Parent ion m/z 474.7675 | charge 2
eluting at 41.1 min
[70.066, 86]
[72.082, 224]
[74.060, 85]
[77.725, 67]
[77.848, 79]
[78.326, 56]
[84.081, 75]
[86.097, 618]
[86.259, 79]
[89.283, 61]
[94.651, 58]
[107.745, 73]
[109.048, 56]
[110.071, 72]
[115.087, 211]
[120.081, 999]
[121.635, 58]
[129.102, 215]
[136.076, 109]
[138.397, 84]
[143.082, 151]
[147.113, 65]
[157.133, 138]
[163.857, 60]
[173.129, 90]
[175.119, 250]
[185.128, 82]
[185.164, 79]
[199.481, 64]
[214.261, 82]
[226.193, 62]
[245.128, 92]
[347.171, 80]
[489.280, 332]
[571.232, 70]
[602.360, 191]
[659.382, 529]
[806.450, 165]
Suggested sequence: AAFGISNIR - 0.99
Modifications: none
Formula: C42H69N13O12
Monoisotopic mass: 947.5189 Da
Precursor mass error: +1.7 ppm
Intensity explained: 59%
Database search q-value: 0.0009
Protein: Band 7 domain-containing protein (ASPBRDRAFT_26418, A0A1L9UWD1)
Neutral mass: 947.520 Da
Order taken from the database: S6-I8
Explained peaks: 175.119 is y1 +R, 489.280 is y4 +SNI, 602.360 is y5 +I, 659.382 is y6 +G, 806.450 is y7 +F, 143.082 is b2 +AA, 347.171 is b4 +FG, 115.087 is a2, 86.097 is imm(L/I), 120.081 is imm(F)

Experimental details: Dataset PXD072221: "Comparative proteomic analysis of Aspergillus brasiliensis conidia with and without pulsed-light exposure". The sample is from Aspergillus brasiliensis CBS 101740. Sample details: strain: CBS 101740; material: conidia; treatment: untreated control; dose: 0 J/cm2. Proteins were digested with trypsin. Which instrument? Q Exactive HF.